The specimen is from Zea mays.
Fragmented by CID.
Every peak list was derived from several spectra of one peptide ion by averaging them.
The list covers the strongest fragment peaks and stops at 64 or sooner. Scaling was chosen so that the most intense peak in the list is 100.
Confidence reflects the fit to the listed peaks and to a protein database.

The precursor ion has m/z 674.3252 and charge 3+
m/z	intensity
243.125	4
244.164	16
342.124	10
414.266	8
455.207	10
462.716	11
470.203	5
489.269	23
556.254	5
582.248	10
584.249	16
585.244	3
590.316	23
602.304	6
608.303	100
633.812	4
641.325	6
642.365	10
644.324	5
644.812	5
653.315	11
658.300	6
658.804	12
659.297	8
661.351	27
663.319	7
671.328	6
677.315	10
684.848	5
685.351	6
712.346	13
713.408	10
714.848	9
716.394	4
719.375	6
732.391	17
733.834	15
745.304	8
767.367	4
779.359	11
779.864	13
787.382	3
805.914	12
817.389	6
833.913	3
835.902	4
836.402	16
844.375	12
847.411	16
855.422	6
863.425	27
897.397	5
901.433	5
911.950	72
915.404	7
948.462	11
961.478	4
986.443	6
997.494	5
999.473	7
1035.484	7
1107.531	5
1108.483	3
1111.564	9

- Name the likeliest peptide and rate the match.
  YFGTEFVAASTDAATGVASR
Conf.: confident, 99%

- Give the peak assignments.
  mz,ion
489.269,y(5)
590.316,y(6)
661.351,y(7)
732.391,y(8)
847.411,y(9)
948.462,y(10)
1035.484,y(11)
712.346,y(15) 2+
745.304,b(6)
844.375,b(7)
915.404,b(8)
986.443,b(9)
644.324,y(7)-NH3
897.397,b(8)-H2O

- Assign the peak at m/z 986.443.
  Ion b(9) is the peak at m/z 986.443: the first 9 residues (YFGTEFVAA), charge 1+.

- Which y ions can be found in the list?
  y5, y6, y7, y8, y9, y10, y11 and y15.